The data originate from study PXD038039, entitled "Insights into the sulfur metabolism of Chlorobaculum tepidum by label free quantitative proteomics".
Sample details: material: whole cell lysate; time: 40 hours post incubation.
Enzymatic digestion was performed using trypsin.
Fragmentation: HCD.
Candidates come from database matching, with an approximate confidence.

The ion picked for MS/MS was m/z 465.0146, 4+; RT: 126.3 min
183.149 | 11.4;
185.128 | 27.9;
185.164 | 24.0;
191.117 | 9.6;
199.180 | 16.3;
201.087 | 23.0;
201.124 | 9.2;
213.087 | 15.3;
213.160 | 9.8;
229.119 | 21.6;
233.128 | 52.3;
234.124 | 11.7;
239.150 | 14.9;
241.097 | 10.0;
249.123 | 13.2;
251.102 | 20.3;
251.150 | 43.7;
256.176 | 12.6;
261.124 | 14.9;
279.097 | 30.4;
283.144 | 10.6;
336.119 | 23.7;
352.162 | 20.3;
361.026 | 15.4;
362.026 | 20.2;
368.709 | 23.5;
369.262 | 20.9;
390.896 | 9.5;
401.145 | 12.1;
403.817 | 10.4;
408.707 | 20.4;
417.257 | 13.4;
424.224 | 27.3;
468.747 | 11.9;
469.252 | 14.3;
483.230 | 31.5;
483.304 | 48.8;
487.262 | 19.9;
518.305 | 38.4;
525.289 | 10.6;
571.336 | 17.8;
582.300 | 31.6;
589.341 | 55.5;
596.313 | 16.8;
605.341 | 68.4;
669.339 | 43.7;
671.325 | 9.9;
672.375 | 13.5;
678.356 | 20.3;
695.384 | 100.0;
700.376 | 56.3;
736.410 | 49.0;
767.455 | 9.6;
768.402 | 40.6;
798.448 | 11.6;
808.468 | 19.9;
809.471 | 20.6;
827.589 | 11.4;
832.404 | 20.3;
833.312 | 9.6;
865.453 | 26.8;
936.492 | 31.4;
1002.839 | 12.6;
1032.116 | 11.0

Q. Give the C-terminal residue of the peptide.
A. Lysine, i.e. K.

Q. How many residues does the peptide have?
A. Length: 16 residues.

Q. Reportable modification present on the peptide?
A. Negative.

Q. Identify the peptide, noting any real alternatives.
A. {"LVRNPDILAEFATNRK": 0.99}

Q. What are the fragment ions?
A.
* 695.384 = b6+
* 589.341 = y5+
* 736.410 = y6+
* 483.304 = b4+
* 518.305 = y4+
* 483.230 = internal RNPD
* 936.492 = y8+
* 424.224 = y7-H2O++
* 865.453 = y7+
* 185.164 = a2+
* 368.709 = y6++
* 369.262 = b3+
* 809.471 = b7+ 13C
* 678.356 = b6-NH3+
* 808.468 = b7+
* 571.336 = y5-H2O+
* 417.257 = y3+
* 468.747 = y8++
* 525.289 = y9++
* 213.160 = b2+